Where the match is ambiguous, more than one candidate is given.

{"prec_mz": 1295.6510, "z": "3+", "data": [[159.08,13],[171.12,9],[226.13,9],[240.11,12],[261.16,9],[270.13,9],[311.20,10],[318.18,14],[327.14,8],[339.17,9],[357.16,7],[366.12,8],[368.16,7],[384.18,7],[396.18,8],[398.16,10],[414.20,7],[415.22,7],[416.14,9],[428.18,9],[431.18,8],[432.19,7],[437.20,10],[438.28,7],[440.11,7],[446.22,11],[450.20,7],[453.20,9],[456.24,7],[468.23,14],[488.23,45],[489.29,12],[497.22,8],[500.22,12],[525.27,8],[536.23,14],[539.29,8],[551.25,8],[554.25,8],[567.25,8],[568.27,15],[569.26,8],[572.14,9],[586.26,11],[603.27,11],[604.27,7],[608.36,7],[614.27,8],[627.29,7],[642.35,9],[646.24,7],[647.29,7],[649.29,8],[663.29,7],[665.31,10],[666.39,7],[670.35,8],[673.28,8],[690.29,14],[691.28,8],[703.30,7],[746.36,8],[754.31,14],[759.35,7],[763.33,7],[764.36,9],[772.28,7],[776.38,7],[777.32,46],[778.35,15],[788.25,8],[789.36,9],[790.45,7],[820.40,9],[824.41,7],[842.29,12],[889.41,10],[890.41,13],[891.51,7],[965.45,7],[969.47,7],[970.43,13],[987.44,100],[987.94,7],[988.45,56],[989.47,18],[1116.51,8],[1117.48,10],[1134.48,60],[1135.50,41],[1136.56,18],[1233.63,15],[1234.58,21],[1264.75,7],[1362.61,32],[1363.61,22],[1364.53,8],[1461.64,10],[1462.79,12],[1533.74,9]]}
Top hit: VTSWGTASYQTGDKNFLIGTGPAAVEVFPLSSDGLGNK (confidence 0.90)
Mods: none; Formula: C174H266N44O57; Mass error: +1.1 ppm; Intensity explained: 49%; Cleavages seen: 14 of 37; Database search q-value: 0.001; Protein: Twin-arginine translocation pathway signal (Tery_3845, Q10XY7); Measured neutral mass: 3883.931 Da; Order taken from the database: V1-A7, S8-A24, N37-K38
Fragment ions: 159.08 is imm. W | 261.16 is y2+ | 270.13 is b3-H2O+ | 318.18 is y3+ | 414.20 is y4-NH3+ | 431.18 is y4+ | 446.22 is a4+ or y9++ | 456.24 is b4-H2O+ | 488.23 is y5+ | 489.29 is y5+ iso1 | 586.26 is y6-NH3+ | 603.27 is y6+ | 614.27 is b6-H2O+ | 673.28 is y7-NH3+ | 690.29 is y7+ | 691.28 is y7+ iso1 | 703.30 is b7+ | 759.35 is y8-H2O+ | 772.28 is b8-H2O+ | 777.32 is y8+ | 778.35 is y8+ iso1 | 890.41 is y9+ | 891.51 is y9+ iso1 | 969.47 is y10-H2O+ | 970.43 is y10-NH3+ | 987.44 is y10+ | 1116.51 is y11-H2O+ | 1117.48 is y11-NH3+ | 1134.48 is y11+ | 1135.50 is y11+ iso1 | 1233.63 is y12+ | 1362.61 is y13+ | 1363.61 is y13+ iso1 | 1461.64 is y14+

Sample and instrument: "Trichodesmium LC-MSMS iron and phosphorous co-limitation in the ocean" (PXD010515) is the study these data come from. The sample originates from Trichodesmium erythraeum IMS101. Conditions of this sample: strain: IMS101. The enzyme used for digestion was trypsin. Mass spectrometer: Orbitrap Fusion. The fragment scans are low resolution (about ±0.5 m/z).